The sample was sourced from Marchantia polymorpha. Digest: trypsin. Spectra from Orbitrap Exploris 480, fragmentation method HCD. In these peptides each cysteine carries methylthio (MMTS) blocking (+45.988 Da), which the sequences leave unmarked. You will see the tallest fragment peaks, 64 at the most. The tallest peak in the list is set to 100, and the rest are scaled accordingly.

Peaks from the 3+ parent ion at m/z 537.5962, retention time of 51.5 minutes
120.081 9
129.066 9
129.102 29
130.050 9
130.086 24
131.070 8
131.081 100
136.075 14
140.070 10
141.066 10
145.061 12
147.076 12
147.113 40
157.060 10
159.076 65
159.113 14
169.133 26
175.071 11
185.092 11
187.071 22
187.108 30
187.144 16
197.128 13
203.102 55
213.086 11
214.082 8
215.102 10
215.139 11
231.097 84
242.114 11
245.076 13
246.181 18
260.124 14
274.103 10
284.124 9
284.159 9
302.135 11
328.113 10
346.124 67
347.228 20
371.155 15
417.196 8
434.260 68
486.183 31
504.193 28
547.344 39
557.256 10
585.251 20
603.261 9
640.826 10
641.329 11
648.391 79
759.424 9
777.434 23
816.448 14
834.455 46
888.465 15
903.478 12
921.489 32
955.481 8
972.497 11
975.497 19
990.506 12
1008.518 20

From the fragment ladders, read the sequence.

At charge 3+, a precursor m/z of 537.5962 gives a neutral mass of 1609.767 Da.

We read the y series from the C-terminus, starting from water plus a proton (19.018):
y1 147.113: +128.095 = K
y2 246.181: +99.068 = V
y3 347.228: +101.047 = T
y4 434.260: +87.032 = S
y5 547.344: +113.084 = L/I
y6 648.391: +101.047 = T
y7 777.434: +129.043 = E
y8 834.455: +57.021 = G
y9 921.489: +87.034 = S
y10 1008.518: +87.029 = S
Subtracting the last y ion from MH+: 602.26 = an unassigned stretch

With a proton (1.007) as the starting point, the b ladder from the N-terminus reads:
b2 159.076: +158.069 = a gap that could be A + S, or G + T
b3 260.124: +101.048 = T
b5 504.193: +244.069 = a gap that could be D + E, or M(+15.99) + P
b6 603.261: +99.068 = V

These steps get as far as [158.069]T[244.069]VSSGETLSTVK, leaving the gaps open. Any L could be I.

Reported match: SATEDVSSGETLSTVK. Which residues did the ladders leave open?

SA accounts for the 158.069 gap (calc. 158.069).
ED accounts for the 244.069 gap (calc. 244.070).
The whole peptide comes to 1609.768 Da, against 1609.767 measured.

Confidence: near certain
Matched peaks: y1-18 (129.102), y1-17 (130.086), a2 (131.081), b2-18 (141.066), internal-SG (145.061), internal-SS-28 (147.076), y1 (147.113), internal-SS-18 (157.060), b2 (159.076), internal-VS-28 (159.113), internal-SS (175.071), internal-GE (187.071), internal-VS (187.108), internal-TL-28 (187.144), internal-TL-18 (197.128), internal-TE-28 (203.102), internal-TE-18 (213.086), internal-DV (215.102), internal-TL (215.139), internal-TE (231.097), b3-18 (242.114), internal-ED (245.076), y2 (246.181), b3 (260.124), internal-SGE (274.103), internal-ATE-18 (284.124), internal-ATE (302.135), internal-TED-18 (328.113), internal-TED (346.124), y3 (347.228), b4-18 (371.155), y4 (434.260), b5-18 (486.183), b5 (504.193), y5 (547.344), b6-18 (585.251), b6 (603.261), y6 (648.391), y7-18 (759.424), y7 (777.434), y8-18 (816.448), y8 (834.455), y9-18 (903.478), y9 (921.489), y10-18 (990.506), y10 (1008.518)